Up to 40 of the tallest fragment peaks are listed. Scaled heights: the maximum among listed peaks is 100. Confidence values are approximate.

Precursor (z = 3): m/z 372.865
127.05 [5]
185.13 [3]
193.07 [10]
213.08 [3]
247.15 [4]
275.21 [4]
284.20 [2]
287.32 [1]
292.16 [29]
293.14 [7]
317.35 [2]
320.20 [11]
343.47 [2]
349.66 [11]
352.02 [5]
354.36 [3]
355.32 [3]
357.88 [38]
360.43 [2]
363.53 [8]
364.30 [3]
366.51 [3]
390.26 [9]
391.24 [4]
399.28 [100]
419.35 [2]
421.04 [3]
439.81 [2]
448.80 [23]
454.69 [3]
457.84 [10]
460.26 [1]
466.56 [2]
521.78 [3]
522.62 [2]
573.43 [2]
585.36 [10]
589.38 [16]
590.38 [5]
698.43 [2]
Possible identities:
1. [+57.0215]-YVVIGHSER: high
Matched intensity: 63%
Bond coverage: 5 of 8
Measured neutral mass: 1115.573 Da
Peak annotations:
193.07: a1
292.16: a2
320.20: b2
349.66: y6++
390.26: y7-H2O++
399.28: y7++
448.80: y8++
585.36: y5
589.38: b5
590.38: b5 isotope
698.43: y6

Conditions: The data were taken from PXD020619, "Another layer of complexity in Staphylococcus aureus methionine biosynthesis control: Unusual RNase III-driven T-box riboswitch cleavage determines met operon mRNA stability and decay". Organism of origin: Staphylococcus aureus subsp. aureus str. Newman. Digested with trypsin. Fragmentation used: CID. Fragment m/z values are accurate only to about 0.5.